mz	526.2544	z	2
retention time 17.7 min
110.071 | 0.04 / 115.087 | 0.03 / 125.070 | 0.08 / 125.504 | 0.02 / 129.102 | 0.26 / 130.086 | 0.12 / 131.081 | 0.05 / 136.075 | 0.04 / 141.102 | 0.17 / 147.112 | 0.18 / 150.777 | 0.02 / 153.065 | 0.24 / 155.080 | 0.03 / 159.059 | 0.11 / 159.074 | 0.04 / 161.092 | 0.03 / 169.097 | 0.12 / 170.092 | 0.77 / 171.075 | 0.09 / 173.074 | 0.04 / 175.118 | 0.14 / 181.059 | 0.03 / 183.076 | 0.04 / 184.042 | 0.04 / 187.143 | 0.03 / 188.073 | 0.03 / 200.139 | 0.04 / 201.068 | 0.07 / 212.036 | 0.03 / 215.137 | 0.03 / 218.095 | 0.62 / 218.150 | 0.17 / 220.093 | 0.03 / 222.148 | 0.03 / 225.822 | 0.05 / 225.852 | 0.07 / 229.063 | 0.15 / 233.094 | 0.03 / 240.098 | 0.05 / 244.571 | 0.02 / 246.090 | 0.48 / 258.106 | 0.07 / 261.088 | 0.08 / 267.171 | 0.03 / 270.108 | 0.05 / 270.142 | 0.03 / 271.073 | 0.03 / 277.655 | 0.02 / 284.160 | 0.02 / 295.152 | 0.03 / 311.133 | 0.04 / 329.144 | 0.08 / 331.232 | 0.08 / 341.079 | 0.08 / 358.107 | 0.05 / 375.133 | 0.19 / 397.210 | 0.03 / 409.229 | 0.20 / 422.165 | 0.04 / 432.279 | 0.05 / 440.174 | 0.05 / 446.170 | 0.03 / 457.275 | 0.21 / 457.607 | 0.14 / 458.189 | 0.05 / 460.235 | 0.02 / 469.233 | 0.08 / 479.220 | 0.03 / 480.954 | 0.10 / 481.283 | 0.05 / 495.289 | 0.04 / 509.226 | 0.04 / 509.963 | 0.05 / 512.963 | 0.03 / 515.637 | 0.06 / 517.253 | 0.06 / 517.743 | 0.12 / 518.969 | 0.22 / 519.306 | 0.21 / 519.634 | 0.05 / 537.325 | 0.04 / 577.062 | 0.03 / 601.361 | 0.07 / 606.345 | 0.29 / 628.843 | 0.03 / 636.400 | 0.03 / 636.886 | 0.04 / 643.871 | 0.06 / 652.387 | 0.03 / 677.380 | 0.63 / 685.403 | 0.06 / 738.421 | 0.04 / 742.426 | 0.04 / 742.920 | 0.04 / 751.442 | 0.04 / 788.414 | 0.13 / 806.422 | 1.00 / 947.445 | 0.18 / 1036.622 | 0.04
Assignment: NMEASSTLAK (confident)
Modifications: none | Calculated monoisotopic mass: 1050.5016 Da | Precursor error: -6.9 ppm | Share of listed intensity explained: 51% | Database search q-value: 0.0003 | Precursor neutral mass: 1050.494 Da | Termini: one end was not made by the enzyme | Order not shown by the fragments: none
Peaks accounted for:
ion	m/z
y1-H2O	129.102
y1-NH3	130.086
internal AS-CO	131.081
y1	147.112
internal AS	159.074
internal TL-CO	187.143
y2-H2O	200.139
internal TL	215.137
a2	218.095
y2	218.150
b2-NH3	229.063
internal ME-CO	233.094
b2	246.090
internal ME	261.088
y3	331.232
b3-NH3	358.107
b3	375.133
y4	432.279
b4	446.170
y9-H2O²⁺	460.235
y9²⁺	469.233
precursor-H2O²⁺	517.253
precursor-NH3²⁺	517.743
y5	519.306
y6	606.345
y7	677.380
y8-H2O	788.414
y8	806.422

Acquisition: Species: Homo sapiens. Sample details: strain: Expi293F; material: purified recombinant PBAF complex bound to acetylated nucleosome; treatment: DSS cross-linking with ADP-BeF3. The peptides come from proteins digested with trypsin. Recorded with HCD fragmentation (instrument: Q Exactive).